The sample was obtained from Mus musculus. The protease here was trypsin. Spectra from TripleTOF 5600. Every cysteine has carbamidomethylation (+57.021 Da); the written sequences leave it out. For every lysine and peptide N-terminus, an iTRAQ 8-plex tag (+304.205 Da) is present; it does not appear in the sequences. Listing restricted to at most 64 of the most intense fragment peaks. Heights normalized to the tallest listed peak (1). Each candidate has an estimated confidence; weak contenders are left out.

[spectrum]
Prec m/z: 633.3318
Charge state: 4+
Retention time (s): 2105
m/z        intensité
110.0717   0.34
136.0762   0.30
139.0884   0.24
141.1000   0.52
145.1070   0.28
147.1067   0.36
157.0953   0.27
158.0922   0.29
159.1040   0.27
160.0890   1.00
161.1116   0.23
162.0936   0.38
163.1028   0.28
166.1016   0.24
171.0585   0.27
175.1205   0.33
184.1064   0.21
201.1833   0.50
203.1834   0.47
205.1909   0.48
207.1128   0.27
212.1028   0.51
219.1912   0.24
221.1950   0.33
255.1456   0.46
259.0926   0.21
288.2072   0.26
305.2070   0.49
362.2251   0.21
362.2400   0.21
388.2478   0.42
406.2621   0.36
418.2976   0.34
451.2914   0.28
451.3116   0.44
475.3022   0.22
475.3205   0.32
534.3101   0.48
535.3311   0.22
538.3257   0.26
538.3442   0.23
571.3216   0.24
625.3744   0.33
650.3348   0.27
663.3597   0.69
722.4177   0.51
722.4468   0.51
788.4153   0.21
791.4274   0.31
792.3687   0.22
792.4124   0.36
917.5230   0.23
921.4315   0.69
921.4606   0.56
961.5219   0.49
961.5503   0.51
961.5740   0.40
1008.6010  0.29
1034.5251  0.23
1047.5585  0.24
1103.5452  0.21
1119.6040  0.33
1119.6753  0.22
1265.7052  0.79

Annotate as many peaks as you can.
b1 = 406.2621 | y1 = 451.3116 | b2 = 534.3101 | y2 = 538.3442 | y3 = 625.3744 | b3 = 663.3597 | y4 = 722.4468 | b4 = 792.4124 | b5 = 921.4606 | b6 = 1034.5251 | b7-H2O = 1103.5452

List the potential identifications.
1. TQEEEISFLESPNPSSK: 99%

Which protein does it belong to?
Protein sel-1 homolog 1 (Sel1l, Q9Z2G6), residues 82 to 98.

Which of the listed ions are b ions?
b1, b2, b3, b4, b5 and b6.